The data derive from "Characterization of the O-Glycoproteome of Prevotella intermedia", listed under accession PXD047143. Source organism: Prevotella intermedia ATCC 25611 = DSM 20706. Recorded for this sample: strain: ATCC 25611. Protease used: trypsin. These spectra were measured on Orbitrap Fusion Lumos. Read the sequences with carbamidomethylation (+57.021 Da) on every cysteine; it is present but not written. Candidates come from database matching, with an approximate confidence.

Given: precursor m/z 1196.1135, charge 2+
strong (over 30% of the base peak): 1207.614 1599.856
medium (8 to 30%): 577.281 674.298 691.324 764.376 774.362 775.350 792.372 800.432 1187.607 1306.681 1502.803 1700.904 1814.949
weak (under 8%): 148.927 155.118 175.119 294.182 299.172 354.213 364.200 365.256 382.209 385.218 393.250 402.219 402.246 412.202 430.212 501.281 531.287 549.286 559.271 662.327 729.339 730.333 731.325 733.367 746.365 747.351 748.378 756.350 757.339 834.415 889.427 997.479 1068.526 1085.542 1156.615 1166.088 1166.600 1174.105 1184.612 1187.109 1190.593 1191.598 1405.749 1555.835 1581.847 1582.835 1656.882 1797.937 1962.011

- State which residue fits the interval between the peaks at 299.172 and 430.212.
  gap=131.040; residue=methionine (M); residue mass=131.040

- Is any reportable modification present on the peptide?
  Yes. Mods: an acetaldehyde adduct on the N-terminus.

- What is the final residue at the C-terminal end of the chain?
  Residue: arginine (R).

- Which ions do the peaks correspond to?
  y1 +R = 175.119, y3 +NL = 402.246, y4 +E = 531.287, y5 +M = 662.327, y6 +A = 733.367, y7 +T = 834.415, y8 +Y = 997.479, y10 +PI = 1207.614, y11 +V = 1306.681, y12 +V = 1405.749, y13 +P = 1502.803, y14 +P = 1599.856, y14^2 = 800.432, y15 +T = 1700.904, y16 +N = 1814.949, y17 +F = 1962.011, b1 +(+26.02)-K = 155.118, b3 +GS = 299.172, b4 +M = 430.212, b5 +F = 577.281, b6 +N = 691.324, b7 +T = 792.372, b8 +P = 889.427, b10 +PV = 1085.542, b11 +V = 1184.612, y3-NH3 = 385.218, y10-NH3 = 1190.593, y14-H2O = 1581.847, y14-NH3 = 1582.835, b4-H2O = 412.202, b5-H2O = 559.271, b6-NH3 = 674.298, b7-H2O = 774.362, b7-NH3 = 775.350, b10-NH3 = 1068.526, b11-H2O = 1166.600, a4 = 402.219, a5 = 549.286, a7 = 764.376, a11 = 1156.615, parent-H2O^2 = 1187.109, parent-NH3^2 = 1187.607, PPV internal = 294.182, PPVV internal = 393.250, y10-NH3 13C = 1191.598

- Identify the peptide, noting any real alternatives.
  (+26.02)-KGSMFNTPPVVPIYTAMENLR (0.90)

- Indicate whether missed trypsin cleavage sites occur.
  1 altogether: after K1.

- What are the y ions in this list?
  y1, y3, y4, y5, y6, y7, y8, y10, y11, y12, y13, y14, y15, y16 and y17.